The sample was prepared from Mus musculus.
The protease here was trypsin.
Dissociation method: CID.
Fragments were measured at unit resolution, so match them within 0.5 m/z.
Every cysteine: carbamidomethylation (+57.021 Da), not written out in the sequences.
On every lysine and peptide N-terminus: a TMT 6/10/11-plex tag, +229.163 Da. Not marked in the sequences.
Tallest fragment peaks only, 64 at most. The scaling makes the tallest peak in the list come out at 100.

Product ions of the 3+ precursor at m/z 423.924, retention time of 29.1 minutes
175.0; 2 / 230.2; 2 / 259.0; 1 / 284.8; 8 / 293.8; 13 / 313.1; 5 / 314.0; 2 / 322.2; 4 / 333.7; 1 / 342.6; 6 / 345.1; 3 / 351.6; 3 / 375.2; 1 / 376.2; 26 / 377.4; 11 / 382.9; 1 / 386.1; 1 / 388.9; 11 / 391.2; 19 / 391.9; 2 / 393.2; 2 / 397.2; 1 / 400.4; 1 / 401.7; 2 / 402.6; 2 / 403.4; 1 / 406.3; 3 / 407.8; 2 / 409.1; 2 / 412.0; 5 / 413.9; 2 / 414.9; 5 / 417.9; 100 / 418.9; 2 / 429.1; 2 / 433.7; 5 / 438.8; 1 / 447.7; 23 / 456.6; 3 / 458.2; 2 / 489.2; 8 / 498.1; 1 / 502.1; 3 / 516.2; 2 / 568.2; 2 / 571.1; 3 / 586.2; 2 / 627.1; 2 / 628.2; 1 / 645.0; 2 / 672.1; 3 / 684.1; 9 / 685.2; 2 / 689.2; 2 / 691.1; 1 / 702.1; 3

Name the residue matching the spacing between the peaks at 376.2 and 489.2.
The spacing of 113.0 matches leucine or isoleucine (L/I), whose residue mass is 113.1.

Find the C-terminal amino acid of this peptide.
K, lysine.

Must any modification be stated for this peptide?
No, nothing to report.

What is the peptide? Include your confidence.
ENNPPLK - very likely

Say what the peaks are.
293.8 = y3++, 376.2 = y1, 391.2 = b5++, 417.9 = prec-H2O+++, 447.7 = b6++, 489.2 = y2, 684.1 = b4, 685.2 = b4 isotope

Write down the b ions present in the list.
b4, b5 and b6.